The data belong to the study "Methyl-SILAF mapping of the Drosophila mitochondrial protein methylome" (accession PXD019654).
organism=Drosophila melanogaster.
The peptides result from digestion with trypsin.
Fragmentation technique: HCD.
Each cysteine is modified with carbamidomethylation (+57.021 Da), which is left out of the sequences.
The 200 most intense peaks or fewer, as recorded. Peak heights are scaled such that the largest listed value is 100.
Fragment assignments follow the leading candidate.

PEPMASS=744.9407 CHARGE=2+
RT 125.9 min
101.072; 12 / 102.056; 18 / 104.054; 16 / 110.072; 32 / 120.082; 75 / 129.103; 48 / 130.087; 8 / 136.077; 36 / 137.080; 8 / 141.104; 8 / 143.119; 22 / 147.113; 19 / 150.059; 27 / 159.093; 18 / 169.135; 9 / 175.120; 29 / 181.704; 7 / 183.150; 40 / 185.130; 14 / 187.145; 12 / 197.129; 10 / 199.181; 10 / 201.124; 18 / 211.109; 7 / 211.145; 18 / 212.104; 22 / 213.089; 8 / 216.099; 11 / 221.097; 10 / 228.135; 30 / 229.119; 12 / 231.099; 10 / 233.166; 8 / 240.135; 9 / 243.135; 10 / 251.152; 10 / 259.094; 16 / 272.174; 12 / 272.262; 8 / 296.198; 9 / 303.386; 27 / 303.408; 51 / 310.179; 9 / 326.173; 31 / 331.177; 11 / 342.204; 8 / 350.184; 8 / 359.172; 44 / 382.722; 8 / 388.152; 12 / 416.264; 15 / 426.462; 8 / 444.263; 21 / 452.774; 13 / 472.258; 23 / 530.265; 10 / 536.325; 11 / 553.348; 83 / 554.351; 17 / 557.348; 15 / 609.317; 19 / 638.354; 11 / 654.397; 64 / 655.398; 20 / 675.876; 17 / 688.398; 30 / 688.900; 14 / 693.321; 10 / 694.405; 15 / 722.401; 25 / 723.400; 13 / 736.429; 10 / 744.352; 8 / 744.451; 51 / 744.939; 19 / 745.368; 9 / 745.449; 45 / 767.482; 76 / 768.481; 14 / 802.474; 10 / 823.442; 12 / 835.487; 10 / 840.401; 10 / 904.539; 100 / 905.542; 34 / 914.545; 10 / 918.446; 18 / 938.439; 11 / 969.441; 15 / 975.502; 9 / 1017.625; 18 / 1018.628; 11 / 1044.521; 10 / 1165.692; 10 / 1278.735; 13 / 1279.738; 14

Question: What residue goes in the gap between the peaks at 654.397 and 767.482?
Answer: The residue matching the gap of 113.085 is leucine or isoleucine (L/I), residue mass 113.084.

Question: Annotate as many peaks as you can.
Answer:
175.120  y_1 +R
553.348  y_5
654.397  y_6 +T
767.482  y_7 +L
904.539  y_8 +H
452.774  y_8^2+
1017.625  y_9 +L
1278.735  y_11 +NF
688.398  y_12^2+ +P
211.145  b_2 +IP
472.258  b_4 +NF
722.401  b_6 +LH
835.487  b_7 +L
536.325  y_5-NH3
444.263  y_8-NH3^2+
183.150  a_2
694.405  a_6
736.429  p-NH3^2+
744.939  p^2+
185.130  int. AI
212.104  int. PN
251.152  int. LH
359.172  int. PNF
609.317  int. PNFLH
110.072  immonium H
120.082  immonium F
554.351  y_5 iso1
655.398  y_6 iso1
688.900  y_12^2+ iso1
723.400  b_6 iso1
768.481  y_7 iso1
905.542  y_8 iso1
1018.628  y_9 iso1
1279.738  y_11 iso1

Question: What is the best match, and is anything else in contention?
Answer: IPNFLHLTPPAIR
Match confidence: 0.99

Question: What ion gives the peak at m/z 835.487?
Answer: Identity of m/z 835.487: b_7 - the first 7 residues (IPNFLHL), charge 1+.

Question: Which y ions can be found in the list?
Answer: y1, y5, y6, y7, y8, y9, y11 and y12.

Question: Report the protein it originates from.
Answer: LD06441p (mRpS35, Q9VZX6), residues 120 to 132.

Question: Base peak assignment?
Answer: m/z 904.539 is assigned as y_8, that is, the last 8 residues (HLTPPAIR), charge 1+.